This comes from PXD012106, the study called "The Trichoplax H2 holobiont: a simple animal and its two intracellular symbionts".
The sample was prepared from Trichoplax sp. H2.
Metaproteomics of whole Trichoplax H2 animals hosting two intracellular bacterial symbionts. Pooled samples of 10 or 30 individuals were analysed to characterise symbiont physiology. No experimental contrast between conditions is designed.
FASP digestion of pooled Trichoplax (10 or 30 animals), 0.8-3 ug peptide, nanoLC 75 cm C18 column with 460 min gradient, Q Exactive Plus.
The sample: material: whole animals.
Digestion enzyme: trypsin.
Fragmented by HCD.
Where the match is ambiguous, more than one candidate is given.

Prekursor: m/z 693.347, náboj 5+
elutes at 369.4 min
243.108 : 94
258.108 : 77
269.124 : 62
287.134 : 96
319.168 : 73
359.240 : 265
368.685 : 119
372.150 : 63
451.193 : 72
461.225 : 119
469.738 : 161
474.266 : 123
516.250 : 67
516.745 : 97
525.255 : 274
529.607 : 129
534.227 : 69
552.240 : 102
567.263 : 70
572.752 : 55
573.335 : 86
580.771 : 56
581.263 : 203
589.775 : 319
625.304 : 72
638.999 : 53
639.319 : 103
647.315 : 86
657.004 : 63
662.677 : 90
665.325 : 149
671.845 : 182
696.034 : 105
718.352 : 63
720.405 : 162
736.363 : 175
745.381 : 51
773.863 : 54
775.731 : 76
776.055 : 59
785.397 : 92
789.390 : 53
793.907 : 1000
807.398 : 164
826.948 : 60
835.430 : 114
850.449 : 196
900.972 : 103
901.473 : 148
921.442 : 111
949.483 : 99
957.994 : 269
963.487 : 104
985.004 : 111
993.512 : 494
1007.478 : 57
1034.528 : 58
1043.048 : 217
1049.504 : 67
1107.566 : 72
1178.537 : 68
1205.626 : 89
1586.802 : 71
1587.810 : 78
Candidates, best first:
1. AEPSEHTIAANQEVANTLPFHNKQDFVDALR (high)
Modifications: none
Theoretical neutral mass: 3461.6964 Da
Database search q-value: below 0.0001
Protein match: Metallo-beta-lactamase domain-containing protein (TRIADDRAFT_37642, B3RTI2)
Measured neutral mass: 3461.699 Da
Ions assigned:
243.108 : 94 int(NQ)
258.108 : 77 int(QE)
269.124 : 62 int(ANT-H2O)
287.134 : 96 int(ANT)
319.168 : 73 ?
359.240 : 265 y3
368.685 : 119 ?
372.150 : 63 int(NQE)
451.193 : 72 int(PSEH)
461.225 : 119 ?
469.738 : 161 ?
474.266 : 123 y4
516.250 : 67 ?
516.745 : 97 ?
525.255 : 274 ?
529.607 : 129 y13 3+
534.227 : 69 ?
552.240 : 102 int(PSEHT)
567.263 : 70 ?
572.752 : 55 ?
573.335 : 86 y5
580.771 : 56 ?
581.263 : 203 ?
589.775 : 319 ?
625.304 : 72 ?
638.999 : 53 y16 3+
639.319 : 103 ?
647.315 : 86 ?
657.004 : 63 ?
662.677 : 90 y17 3+
665.325 : 149 int(PSEHTI)
671.845 : 182 y11 2+
696.034 : 105 ?
718.352 : 63 ?
720.405 : 162 y6
736.363 : 175 ?
745.381 : 51 y12 2+
773.863 : 54 ?
775.731 : 76 ?
776.055 : 59 ?
785.397 : 92 y13-NH3 2+
789.390 : 53 ?
793.907 : 1000 y13 2+
807.398 : 164 ?
826.948 : 60 ?
835.430 : 114 y7
850.449 : 196 y14 2+
900.972 : 103 y15 2+
901.473 : 148 y15 2+ 13C
921.442 : 111 ?
949.483 : 99 y16-NH3 2+
957.994 : 269 y16 2+
963.487 : 104 y8
985.004 : 111 y17-NH3 2+
993.512 : 494 y17 2+
1007.478 : 57 b10
1034.528 : 58 y18-NH3 2+
1043.048 : 217 y18 2+
1049.504 : 67 ?
1107.566 : 72 y19 2+
1178.537 : 68 ?
1205.626 : 89 y10
1586.802 : 71 y13
1587.810 : 78 y13 13C